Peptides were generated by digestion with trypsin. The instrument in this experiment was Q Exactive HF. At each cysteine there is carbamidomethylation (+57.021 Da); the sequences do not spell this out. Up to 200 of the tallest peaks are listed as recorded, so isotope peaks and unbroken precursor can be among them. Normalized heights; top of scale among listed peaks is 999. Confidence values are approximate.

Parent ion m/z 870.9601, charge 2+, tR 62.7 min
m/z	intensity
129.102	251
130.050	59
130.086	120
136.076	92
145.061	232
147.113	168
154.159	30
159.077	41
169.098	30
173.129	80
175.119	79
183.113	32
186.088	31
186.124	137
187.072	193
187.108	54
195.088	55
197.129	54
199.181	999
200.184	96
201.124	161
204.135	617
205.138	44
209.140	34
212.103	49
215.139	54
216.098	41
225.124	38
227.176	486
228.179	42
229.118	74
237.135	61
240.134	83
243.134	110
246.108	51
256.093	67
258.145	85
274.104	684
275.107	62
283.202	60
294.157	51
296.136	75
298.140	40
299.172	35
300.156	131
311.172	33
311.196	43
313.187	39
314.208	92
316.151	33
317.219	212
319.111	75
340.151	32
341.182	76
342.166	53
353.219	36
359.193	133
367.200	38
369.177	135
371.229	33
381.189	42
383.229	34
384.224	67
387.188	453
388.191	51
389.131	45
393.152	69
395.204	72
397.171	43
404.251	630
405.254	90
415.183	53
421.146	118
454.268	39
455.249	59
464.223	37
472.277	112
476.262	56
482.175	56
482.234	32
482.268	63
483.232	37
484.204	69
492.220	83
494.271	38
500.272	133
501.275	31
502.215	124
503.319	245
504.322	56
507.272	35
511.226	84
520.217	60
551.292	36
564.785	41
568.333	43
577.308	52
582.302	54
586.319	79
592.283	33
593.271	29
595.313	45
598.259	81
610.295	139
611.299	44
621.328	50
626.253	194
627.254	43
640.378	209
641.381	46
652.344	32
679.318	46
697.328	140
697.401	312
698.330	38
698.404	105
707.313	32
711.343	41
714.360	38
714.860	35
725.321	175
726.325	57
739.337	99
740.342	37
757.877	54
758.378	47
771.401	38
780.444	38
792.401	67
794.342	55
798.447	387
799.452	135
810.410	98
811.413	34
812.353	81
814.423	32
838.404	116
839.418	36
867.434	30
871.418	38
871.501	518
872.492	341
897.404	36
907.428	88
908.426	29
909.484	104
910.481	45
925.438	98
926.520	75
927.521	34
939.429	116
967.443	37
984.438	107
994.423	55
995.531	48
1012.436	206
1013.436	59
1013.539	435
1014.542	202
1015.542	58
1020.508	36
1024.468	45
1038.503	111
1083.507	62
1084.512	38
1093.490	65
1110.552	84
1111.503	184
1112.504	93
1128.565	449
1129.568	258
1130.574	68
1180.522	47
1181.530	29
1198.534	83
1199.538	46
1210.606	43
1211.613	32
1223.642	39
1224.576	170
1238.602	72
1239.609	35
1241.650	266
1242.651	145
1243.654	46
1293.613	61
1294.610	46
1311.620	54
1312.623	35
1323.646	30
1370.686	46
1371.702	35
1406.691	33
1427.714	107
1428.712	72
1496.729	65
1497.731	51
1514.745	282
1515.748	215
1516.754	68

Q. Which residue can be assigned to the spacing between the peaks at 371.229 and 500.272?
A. A residue mass of 129.043, that of glutamate (E), matches the observed gap of 129.043.

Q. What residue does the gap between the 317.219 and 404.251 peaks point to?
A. That is a gap of 87.032, so it matches serine (S) (residue mass 87.032).

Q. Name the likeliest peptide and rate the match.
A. ILSGELDSQTGHVSLGK (confidence 99%)

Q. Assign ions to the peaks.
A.
199.18 → a2
274.10 → int SGE
404.25 → y4
204.14 → y2
227.18 → b2
387.19 → int LSGE
1128.57 → y11
1013.54 → y10
798.45 → y8
697.40 → y7
1514.75 → y15
1241.65 → y12
1129.57 → y11 iso1
129.10 → y1-H2O
503.32 → y5
145.06 → int SG
1515.75 → y15 iso1
317.22 → y3
640.38 → y6
1014.54 → y10 iso1
187.07 → int GE
147.11 → y1
201.12 → int LS
1242.65 → y12 iso1
186.12 → y2-H2O
799.45 → y8 iso1
500.27 → b5
300.16 → int GEL
130.09 → y1-NH3
472.28 → a5
243.13 → int EL
1427.71 → y14
698.40 → y7 iso1
909.48 → y9-NH3
200.18 → a2 iso1
314.21 → b3
405.25 → y4 iso1
258.15 → int LSG
1110.55 → y11-H2O
240.13 → int LSG-H2O
173.13 → int LS-CO
296.14 → int TGH
229.12 → int LD
1428.71 → y14 iso1
1238.60 → b12
395.20 → int TGHV
1516.75 → y15 iso2
1130.57 → y11 iso2
256.09 → int SGE-H2O
1496.73 → y15-H2O
275.11 → int SGE iso1
237.14 → int HV
1015.54 → y10 iso2
504.32 → y5 iso1
195.09 → int GH
187.11 → y2-NH3
757.88 → y15 2+
215.14 → int EL-CO
415.18 → int GELD
388.19 → int LSGE iso1
1497.73 → y15-H2O iso1
294.16 → int GHV
621.33 → y12 2+
995.53 → y10-H2O
758.38 → y15 2+ iso1
1243.65 → y12 iso2
641.38 → y6 iso1
1370.69 → y13
910.48 → y9-NH3 iso1
205.14 → y2 iso1
1210.61 → a12
381.19 → int GHVS
228.18 → b2 iso1
216.10 → int SQ
564.79 → y11 2+
159.08 → int TG
298.14 → int LDS-H2O
1223.64 → y12-H2O
714.36 → y14 2+
780.44 → y8-H2O
225.12 → int EL-H2O
353.22 → b4-H2O
507.27 → y10 2+
1239.61 → b12 iso1
714.86 → y14 2+ iso1
209.14 → int HV-CO
371.23 → b4
1406.69 → b14-H2O
316.15 → int LDS
1211.61 → a12 iso1
814.42 → y16 2+
183.11 → int LS-H2O
501.28 → b5 iso1

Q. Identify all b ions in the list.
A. b2, b3, b4, b5 and b12.

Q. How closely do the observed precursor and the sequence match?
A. That is an error of +0.2 ppm, since the calculated m/z is 870.9600.

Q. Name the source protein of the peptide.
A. ABC transporter ATP-binding protein (yheS_1, A0A2S6DH91), residues 46 to 62 (shared; other genes: 7).

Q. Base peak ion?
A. m/z 199.181 is assigned as a2, that is, the first 2 residues (IL), charge 1+, minus CO.